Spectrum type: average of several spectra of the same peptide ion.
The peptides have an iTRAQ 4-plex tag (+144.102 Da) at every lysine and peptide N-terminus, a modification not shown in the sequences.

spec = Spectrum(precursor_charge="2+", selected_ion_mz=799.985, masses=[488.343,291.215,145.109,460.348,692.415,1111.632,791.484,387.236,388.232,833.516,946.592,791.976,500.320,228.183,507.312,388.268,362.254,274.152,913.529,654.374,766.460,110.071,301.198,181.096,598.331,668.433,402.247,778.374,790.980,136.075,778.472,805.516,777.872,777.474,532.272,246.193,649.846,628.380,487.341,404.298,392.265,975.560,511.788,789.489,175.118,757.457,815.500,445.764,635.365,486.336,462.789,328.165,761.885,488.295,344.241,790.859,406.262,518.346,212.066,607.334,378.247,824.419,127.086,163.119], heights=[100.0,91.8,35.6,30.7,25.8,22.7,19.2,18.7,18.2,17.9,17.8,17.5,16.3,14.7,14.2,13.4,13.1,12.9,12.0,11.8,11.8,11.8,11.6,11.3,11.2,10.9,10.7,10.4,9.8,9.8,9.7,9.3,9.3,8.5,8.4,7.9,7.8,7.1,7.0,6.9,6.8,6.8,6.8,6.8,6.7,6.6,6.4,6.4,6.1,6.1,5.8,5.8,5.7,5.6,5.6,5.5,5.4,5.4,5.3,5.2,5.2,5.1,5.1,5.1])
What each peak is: 291.215 y1 +K; 766.460 y5; 913.529 y6 +F; 1111.632 y8 +PT; 692.415 y9^2+ +K; 488.343 b2 +AK; 833.516 b5 +PTF; 946.592 b6 +L; 388.232 y2-NH3; 488.295 y3-H2O; 635.365 y4-H2O; 668.433 b4-H2O; 815.500 b5-H2O; 460.348 a2; 805.516 a5; 790.980 parent-H2O^2+; 791.484 parent-NH3^2+; 145.109 cleaved tag; 791.976 parent-NH3^2+ 13C
Best match: AKPTFLFTNK (0.99)
Modified residues: only the fixed ones | Chemical formula: C68[13C]9H123N16[15N]3O17 | Intensity explained: 55% | Residues whose order the peaks leave open: P3-T4, F7-N9

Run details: The biological source of the sample is Plasmodium falciparum. Ion dissociation was performed by HCD.